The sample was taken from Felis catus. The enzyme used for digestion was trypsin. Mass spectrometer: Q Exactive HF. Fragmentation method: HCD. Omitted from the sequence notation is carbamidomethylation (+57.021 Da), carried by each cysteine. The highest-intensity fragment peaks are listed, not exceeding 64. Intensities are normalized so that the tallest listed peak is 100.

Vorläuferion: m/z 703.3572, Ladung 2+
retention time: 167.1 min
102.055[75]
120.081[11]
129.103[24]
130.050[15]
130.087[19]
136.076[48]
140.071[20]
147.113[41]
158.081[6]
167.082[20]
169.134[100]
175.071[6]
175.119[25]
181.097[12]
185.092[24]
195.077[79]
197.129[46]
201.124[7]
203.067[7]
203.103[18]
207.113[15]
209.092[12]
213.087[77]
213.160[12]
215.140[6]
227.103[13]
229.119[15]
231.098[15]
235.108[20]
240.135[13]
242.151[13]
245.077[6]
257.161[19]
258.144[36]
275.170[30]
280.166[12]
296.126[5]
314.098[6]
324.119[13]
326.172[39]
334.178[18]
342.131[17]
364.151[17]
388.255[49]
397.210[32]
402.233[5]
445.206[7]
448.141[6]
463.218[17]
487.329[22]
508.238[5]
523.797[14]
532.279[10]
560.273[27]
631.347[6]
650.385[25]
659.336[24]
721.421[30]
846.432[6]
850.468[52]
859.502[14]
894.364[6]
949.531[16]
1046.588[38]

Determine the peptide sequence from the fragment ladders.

The precursor m/z of 703.3572 at charge 2+ translates to a neutral mass of 1404.700 Da.

y-ion ladder, read starting at the C-terminus, from H2O plus a proton (19.018):
y1 147.113: +128.095 = K
y2 275.170: +128.057 = Q
y3 388.255: +113.085 = L/I
y4 487.329: +99.074 = V
y5 650.385: +163.056 = Y
y6 721.421: +71.036 = A
y7 850.468: +129.047 = E
y8 949.531: +99.063 = V
y9 1046.588: +97.057 = P
Spacing between the final y ion and MH+: 359.12 = a gap of unknown composition

These steps get as far as (359.12 Da)PVEAYVLQK, leaving the gaps open. Mass does not tell L from I, so L stands for either.

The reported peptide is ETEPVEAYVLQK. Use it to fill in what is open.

359.12 = ETE (calculated 359.133)
Its calculated mass is 1404.714 Da, and the precursor gives 1404.700.

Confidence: 0.99
Fragment matches:
a1: 102.055
y1-H2O: 129.103
y1-NH3: 130.087
imm Y: 136.076
y1: 147.113
internal PV-CO: 169.134
internal PV: 197.129
internal VE-CO: 201.124
a2: 203.103
internal AY-CO: 207.113
internal EP-H2O: 209.092
b2-H2O: 213.087
internal VL: 213.160
internal EP: 227.103
internal VE: 229.119
b2: 231.098
internal AY: 235.108
internal LQ: 242.151
y2-H2O: 257.161
y2-NH3: 258.144
y2: 275.170
internal EPV: 326.172
internal AYV: 334.178
b3-H2O: 342.131
internal EAY: 364.151
y3: 388.255
internal PVEA: 397.210
internal VEAY: 463.218
y4: 487.329
y9(2+): 523.797
internal PVEAY: 560.273
y5: 650.385
internal PVEAYV: 659.336
y6: 721.421
y7: 850.468
y8: 949.531
y9: 1046.588